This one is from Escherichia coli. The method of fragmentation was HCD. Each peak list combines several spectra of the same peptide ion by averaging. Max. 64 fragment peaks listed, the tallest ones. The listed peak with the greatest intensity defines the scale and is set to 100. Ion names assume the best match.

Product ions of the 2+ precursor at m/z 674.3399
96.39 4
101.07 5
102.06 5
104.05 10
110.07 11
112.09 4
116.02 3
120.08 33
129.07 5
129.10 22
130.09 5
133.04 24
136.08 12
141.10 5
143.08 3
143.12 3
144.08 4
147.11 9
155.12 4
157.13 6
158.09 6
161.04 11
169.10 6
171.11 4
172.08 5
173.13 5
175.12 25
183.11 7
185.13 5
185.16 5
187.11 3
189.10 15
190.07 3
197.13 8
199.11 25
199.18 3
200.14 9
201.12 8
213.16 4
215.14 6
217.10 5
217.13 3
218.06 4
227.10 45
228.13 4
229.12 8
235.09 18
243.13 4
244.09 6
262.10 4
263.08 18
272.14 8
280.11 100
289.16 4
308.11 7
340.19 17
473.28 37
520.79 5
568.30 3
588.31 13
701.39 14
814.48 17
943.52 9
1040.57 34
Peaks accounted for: 175.12: y1 +R, 289.16: y2 +N, 473.28: y4 +AL, 588.31: y5 +D, 701.39: y6 +L, 814.48: y7 +L, 943.52: y8 +E, 1040.57: y9 +P, 520.79: y9^2, 308.11: b2 +C[Carbamidomethyl]F, 158.09: y1-17, 272.14: y2-17, 133.04: a1, 280.11: a2, 157.13: AL-28 internal, 185.13: AL internal, 199.11: PE-28 internal, 200.14: LN-28 internal, 201.12: LD-28 internal, 215.14: EL-28 internal, 227.10: PE internal, 228.13: LN internal, 229.12: LD internal, 243.13: EL internal, 340.19: PEL internal, 568.30: PELLD internal, 102.06: immonium E, 112.09: immonium R-17, 120.08: immonium F
Best candidate: C[Carbamidomethyl]FPELLDALNR (confidence 0.99)
Modified residues: carbamidomethylation on C1; Chemical formula: C59H94N16O18S; Bonds covered: 8 of 10